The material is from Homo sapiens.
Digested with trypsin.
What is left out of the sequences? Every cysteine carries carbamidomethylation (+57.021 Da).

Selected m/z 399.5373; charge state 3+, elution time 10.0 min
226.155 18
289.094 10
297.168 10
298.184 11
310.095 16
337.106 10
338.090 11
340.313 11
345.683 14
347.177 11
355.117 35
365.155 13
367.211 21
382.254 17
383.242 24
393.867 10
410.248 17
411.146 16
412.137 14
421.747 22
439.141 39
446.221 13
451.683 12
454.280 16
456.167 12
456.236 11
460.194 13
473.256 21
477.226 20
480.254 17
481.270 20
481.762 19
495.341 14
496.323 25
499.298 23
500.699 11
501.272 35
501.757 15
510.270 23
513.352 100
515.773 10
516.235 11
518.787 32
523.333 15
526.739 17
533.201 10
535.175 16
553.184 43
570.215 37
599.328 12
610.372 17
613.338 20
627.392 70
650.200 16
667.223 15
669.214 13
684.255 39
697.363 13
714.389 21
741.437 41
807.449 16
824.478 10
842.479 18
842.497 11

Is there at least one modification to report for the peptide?
No, none to report.

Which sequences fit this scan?
  CGHTNNLRPK (prob. 99%)

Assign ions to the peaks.
513.352 is y4; 627.392 is y5; 741.437 is y6; 842.479 is y7; 421.747 is y7++; 518.787 is y9++; 355.117 is b3; 456.167 is b4; 570.215 is b5; 684.255 is b6; 477.226 is b8++; 226.155 is y2-H2O; 382.254 is y3-H2O; 383.242 is y3-NH3; 495.341 is y4-H2O; 496.323 is y4-NH3; 610.372 is y5-NH3; 824.478 is y7-H2O; 481.270 is y8-H2O++; 481.762 is y8-NH3++; 510.270 is y9-NH3++; 337.106 is b3-H2O; 553.184 is b5-NH3; 667.223 is b6-NH3; 393.867 is p-NH3+++

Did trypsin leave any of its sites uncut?
The peptide contains none.

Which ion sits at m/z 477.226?
The peak at m/z 477.226 is assigned to b8++, which represents the first 8 residues (CGHTNNLR), charge 2+.